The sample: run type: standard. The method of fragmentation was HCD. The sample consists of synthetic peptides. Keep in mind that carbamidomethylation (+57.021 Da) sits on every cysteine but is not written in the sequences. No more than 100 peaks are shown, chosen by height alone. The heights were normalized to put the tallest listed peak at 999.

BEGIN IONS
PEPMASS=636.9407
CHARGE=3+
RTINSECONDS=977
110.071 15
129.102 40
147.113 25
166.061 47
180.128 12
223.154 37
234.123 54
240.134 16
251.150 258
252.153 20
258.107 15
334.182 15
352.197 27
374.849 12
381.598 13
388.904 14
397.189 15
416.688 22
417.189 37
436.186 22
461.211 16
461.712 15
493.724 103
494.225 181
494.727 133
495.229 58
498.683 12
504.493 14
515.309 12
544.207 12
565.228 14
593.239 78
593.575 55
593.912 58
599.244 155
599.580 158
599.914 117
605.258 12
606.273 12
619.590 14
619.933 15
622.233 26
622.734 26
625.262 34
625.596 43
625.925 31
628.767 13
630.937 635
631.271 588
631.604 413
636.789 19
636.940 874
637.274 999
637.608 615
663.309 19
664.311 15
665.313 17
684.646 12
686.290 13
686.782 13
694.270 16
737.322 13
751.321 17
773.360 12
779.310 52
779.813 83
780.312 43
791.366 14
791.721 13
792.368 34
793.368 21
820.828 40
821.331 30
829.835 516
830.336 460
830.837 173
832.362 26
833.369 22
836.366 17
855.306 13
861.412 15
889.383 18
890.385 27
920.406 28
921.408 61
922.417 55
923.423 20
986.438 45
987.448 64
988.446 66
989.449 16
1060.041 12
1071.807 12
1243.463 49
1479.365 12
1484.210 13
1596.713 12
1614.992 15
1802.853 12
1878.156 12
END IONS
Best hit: LHTGEKPYECEECEK - very high, 99%
Modified residues: only the fixed ones | Error: -1.4 ppm | Order not shown by the fragments: G4-K6, P7-C10, C13-E14
Explained peaks:
* 110.07 = imm(H)
* 129.10 = y1-H2O+
* 147.11 = y1+
* 223.15 = a2+
* 251.15 = b2+
* 252.15 = b2+ isotope
* 352.20 = b3+
* 436.19 = y3+
* 565.23 = y4+
* 599.24 = y14+++
* 599.58 = y14+++ isotope
* 599.91 = y14+++ 2nd isotope
* 622.23 = y9++
* 622.73 = y9++ isotope
* 630.94 = prec-H2O+++
* 631.27 = prec-H2O+++ isotope
* 631.60 = prec-H2O+++ 2nd isotope
* 636.94 = prec+++
* 637.27 = prec+++ isotope
* 637.61 = prec+++ 2nd isotope
* 694.27 = y5+
* 737.32 = b12++
* 779.31 = y12++
* 779.81 = y12++ isotope
* 780.31 = y12++ 2nd isotope
* 820.83 = y13-H2O++
* 821.33 = y13-H2O++ isotope
* 829.84 = y13++
* 830.34 = y13++ isotope
* 830.84 = y13++ 2nd isotope
* 1243.46 = y9+